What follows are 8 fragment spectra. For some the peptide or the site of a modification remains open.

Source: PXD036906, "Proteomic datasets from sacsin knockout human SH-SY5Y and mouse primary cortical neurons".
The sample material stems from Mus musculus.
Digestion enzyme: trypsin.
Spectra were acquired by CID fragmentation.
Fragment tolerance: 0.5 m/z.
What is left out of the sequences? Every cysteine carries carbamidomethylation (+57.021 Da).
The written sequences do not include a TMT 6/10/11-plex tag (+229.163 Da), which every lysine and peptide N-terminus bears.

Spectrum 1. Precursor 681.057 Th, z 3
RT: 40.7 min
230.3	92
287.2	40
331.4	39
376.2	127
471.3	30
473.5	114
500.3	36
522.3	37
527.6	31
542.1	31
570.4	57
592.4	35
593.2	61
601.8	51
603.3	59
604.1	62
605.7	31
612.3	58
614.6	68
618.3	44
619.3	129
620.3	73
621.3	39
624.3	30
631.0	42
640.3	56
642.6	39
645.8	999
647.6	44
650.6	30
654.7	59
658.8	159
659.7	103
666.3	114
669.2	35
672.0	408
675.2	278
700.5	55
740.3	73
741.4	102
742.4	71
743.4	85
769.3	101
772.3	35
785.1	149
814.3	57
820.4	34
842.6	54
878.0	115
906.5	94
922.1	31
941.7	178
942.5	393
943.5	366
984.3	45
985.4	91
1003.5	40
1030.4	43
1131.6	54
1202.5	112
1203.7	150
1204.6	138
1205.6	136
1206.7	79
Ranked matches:
1. GPGGGSTAQGTGALARPK (confident)
Identified fragments:
287.2: b1
376.2: y1
471.3: y7++
473.5: y2
500.3: b10++
570.4: b12-H2O++
624.3: b6-H2O
675.2: prec-H2O+++
743.4: b7
785.1: b16++
814.3: b8
878.0: y17++
941.7: y7
942.5: b9

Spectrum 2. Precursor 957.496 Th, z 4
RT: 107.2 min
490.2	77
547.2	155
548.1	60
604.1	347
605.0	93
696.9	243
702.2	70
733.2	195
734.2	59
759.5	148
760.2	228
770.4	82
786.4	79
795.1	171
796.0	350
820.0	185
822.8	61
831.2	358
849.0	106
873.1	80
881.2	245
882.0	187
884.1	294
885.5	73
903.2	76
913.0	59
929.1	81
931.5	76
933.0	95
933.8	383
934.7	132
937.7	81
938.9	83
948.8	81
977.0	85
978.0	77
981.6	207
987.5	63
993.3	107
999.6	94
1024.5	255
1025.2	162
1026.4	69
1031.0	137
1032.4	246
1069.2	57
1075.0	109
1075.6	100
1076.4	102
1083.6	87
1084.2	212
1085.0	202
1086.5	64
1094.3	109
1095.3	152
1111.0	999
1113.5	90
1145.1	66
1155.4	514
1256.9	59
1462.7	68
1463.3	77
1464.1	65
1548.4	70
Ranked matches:
1. VNYGQSTDINAFVGAVSLTAADSNLWAVEGGNK (probable)
Identified fragments:
490.2: y2
547.2: y3
548.1: y3 M+1
604.1: y4
605.0: y4 M+1
696.9: b11++
702.2: y11++
733.2: y5
734.2: y5 M+1
795.1: y13++
831.2: y14++
881.2: y15++
903.2: y7
933.8: b16++
937.7: y16++
977.0: b17++
981.6: y17++
1024.5: b18-H2O++
1031.0: y18++
1075.0: b19-H2O++
1076.4: b8-H2O
1084.2: b19++
1094.3: b8
1095.3: y20++
1111.0: b20-H2O++ or b20-NH3++
1155.4: b21++
1462.7: b26++

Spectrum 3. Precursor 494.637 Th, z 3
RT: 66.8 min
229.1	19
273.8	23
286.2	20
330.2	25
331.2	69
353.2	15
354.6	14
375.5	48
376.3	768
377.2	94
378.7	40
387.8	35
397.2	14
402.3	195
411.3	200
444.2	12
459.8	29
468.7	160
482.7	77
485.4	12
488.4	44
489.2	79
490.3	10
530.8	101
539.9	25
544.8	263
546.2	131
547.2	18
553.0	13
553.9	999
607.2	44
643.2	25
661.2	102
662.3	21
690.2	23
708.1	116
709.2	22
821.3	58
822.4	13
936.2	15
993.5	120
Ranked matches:
1. TIYTIDGLK (confident)
Identified fragments:
273.8: y3++
376.3: y1
377.2: y1 M+1
378.7: y5-H2O++
387.8: y5++
402.3: b5-H2O++
411.3: b5++
444.2: b2
459.8: b6-H2O++
468.7: b6++
489.2: y2
490.3: y2 M+1
544.8: b8-H2O++
546.2: y3
547.2: y3 M+1
553.9: b8++
607.2: b3
643.2: y4-H2O
661.2: y4
662.3: y4 M+1
708.1: b4
709.2: b4 M+1
821.3: b5
822.4: b5 M+1
993.5: b7

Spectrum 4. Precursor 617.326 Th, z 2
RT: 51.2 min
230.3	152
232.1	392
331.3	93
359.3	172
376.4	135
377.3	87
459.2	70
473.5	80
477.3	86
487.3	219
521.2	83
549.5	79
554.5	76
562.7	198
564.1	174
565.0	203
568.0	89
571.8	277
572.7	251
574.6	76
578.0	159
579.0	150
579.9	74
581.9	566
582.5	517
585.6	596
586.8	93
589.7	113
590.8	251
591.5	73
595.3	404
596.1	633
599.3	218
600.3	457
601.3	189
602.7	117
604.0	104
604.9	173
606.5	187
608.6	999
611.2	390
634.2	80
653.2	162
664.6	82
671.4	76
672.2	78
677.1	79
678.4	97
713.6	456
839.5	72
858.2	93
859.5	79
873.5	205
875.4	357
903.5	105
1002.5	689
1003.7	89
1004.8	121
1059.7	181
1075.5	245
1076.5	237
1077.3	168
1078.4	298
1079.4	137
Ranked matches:
1. EQLLCEGR (confident)
Identified fragments:
232.1: y2
359.3: b1
459.2: a2
487.3: b2
521.2: y4
600.3: b3
601.3: b3 M+1
608.6: prec-H2O++
634.2: y5
873.5: b5
875.4: y7
1002.5: b6

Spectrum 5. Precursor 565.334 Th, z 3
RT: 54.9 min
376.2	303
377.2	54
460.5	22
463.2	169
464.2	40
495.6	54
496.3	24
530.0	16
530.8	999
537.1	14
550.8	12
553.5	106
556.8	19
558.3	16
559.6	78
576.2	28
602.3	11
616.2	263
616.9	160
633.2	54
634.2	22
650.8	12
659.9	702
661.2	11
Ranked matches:
1. TTPYQVAAGISK (probable)
Identified fragments:
376.2: y1
377.2: y1 M+1
463.2: y2
464.2: y2 M+1
495.6: b7++
576.2: y3
616.2: b10++ or y4-NH3
633.2: y4
634.2: y4 M+1
659.9: b11++

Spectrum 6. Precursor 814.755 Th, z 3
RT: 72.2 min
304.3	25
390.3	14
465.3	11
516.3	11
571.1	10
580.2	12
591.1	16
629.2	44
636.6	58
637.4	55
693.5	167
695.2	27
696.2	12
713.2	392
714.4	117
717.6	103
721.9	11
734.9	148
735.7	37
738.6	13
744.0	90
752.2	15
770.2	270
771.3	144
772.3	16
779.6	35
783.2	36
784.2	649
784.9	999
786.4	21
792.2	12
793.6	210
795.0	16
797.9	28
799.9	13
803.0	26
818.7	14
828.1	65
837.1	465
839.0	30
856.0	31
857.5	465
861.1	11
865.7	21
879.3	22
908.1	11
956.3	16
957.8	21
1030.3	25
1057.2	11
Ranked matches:
1. CSNPQITEILTVSGPPEGGTR (probable)
Identified fragments:
693.5: b10++
695.2: y7-H2O
696.2: y7-H2O M+1
713.2: y7
714.4: y7 M+1
734.9: b11-H2O++
744.0: b11++
770.2: y8
771.3: y8 M+1
784.2: b12-H2O++
793.6: b12++
837.1: b13++
857.5: y9
865.7: b14++
1030.3: b7

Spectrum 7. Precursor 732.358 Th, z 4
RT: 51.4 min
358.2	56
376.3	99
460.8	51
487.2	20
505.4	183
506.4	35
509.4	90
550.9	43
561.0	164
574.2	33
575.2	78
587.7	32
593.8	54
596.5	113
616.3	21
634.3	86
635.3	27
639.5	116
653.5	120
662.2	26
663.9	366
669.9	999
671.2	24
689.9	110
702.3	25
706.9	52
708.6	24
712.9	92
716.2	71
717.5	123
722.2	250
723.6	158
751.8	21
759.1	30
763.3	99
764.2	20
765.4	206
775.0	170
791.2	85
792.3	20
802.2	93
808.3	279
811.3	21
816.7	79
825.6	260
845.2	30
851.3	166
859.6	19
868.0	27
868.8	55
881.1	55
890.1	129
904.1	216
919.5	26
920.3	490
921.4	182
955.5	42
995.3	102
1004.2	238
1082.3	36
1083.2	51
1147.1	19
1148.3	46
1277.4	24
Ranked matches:
1. SEESEEPMETDQNAKEEEK (confident)
Identified fragments:
358.2: y1-H2O
376.3: y1
505.4: y2
506.4: y2 M+1
509.4: b7++
561.0: y5++
575.2: b3
596.5: y6++
616.3: y3-H2O
634.3: y3
635.3: y3 M+1
639.5: b9++
653.5: y7++
662.2: b4
663.9: y13-H2O+++
669.9: y13+++
689.9: b10++
712.9: y14+++
717.5: y8++
763.3: y4
764.2: y4 M+1
775.0: y9++
791.2: b5
792.3: b5 M+1
802.2: b12-H2O++
811.3: b12++
825.6: y10++
890.1: y11++
904.1: b14++
920.3: b6
921.4: b6 M+1
955.5: y12++
1004.2: y13++
1148.3: b8
1277.4: b9

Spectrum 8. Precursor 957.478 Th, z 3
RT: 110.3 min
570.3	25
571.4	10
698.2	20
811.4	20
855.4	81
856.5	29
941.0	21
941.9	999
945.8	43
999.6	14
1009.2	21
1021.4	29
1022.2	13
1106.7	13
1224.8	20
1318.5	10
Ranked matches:
1. AAGPETVPGEMGTGSSGSGTVLQFFTR (possible)
Identified fragments:
570.3: y4
571.4: y4 M+1
698.2: y5
811.4: y6
855.4: b7
856.5: b7 M+1
1021.4: b21-H2O++